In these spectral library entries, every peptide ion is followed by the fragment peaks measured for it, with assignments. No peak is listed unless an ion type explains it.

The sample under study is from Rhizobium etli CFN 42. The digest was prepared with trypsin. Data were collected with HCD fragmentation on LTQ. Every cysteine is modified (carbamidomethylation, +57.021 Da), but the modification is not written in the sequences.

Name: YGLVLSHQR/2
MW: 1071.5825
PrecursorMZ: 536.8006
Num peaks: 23
110.072 7 immonium H
136.076 24 immonium Y
175.120 19 y1
185.166 10 internal LV-CO
213.161 5 internal LV
221.093 29 b2
270.182 8 internal GLV
286.152 5 y2-NH3
303.179 13 y2
320.681 8 y5^2
334.178 46 b3
370.216 15 y6^2
405.251 10 a4
426.758 11 y7^2
433.247 9 b4
440.240 14 y3
455.269 14 y8^2
466.244 5 internal LSHQ
527.271 57 y4
640.355 100 y5
739.424 56 y6
852.510 10 y7
909.531 21 y8
Posterior probability: 99%